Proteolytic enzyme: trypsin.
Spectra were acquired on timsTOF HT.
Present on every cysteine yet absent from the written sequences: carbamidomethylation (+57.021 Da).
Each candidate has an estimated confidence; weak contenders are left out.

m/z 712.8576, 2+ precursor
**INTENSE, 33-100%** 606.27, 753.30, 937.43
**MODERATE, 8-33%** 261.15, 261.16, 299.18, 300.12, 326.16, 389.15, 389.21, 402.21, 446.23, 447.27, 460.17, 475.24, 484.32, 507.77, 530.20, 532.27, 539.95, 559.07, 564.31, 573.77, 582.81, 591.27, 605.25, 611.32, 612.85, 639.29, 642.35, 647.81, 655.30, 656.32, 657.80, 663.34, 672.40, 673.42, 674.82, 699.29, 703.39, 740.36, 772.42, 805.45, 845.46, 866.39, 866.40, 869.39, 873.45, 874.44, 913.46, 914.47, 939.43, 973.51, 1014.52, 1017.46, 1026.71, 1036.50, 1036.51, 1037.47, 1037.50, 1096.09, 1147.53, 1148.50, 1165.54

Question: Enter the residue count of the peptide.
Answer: The peptide has 12 residues.

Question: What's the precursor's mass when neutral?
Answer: The expression (m/z − 1.00728) × 2 evaluates to 1423.701 Da.

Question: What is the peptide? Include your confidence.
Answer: {"IFQVAIM(ox)PCMAK": 0.98}

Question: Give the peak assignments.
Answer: 261.16 -> b_2, 389.21 -> b_3, 460.17 -> internal PCMA, 606.27 -> y_5, 647.81 -> y_11-NH3(2+), 656.32 -> y_11(2+), 672.40 -> b_6, 753.30 -> y_6, 866.39 -> y_7, 937.43 -> y_8, 1036.50 -> y_9, 1037.50 -> y_9 13C, 1147.53 -> y_10-NH3